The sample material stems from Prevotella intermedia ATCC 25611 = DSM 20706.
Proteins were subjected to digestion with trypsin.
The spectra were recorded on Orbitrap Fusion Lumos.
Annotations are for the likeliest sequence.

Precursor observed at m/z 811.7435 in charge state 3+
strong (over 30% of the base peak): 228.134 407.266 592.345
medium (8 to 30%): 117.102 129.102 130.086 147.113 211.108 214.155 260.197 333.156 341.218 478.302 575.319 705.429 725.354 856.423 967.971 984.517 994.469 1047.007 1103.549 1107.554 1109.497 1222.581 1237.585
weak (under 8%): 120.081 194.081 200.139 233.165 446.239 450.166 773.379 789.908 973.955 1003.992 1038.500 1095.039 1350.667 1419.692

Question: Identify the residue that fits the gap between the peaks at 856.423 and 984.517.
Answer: It works out to 128.094, which fits lysine (K) (residue mass 128.095).

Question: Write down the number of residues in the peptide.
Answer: The peptide has 21 residues.

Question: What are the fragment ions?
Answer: 120.081 is immonium F, 129.102 is y1-H2O+, 130.086 is y1-NH3+, 147.113 is y1+, 200.139 is a2+, 211.108 is b2-NH3+, 228.134 is b2+, 260.197 is y2+, 333.156 is int NAF, 341.218 is b3+, 407.266 is y3+, 446.239 is int INAF, 450.166 is int C(+47.98)INA, 478.302 is y4+, 575.319 is y5-NH3+, 592.345 is y5+, 705.429 is y6+, 725.354 is b13++, 856.423 is y7+, 967.971 is y16++, 984.517 is y8+, 1038.500 is y18-NH3++, 1047.007 is y18++, 1095.039 is y19-NH3++, 1103.549 is y19++

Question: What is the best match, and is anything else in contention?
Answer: VQISAGHDREQLDKC(+47.98)INAFIK
Estimated probability: 0.90

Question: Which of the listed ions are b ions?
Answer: b2, b3 and b13.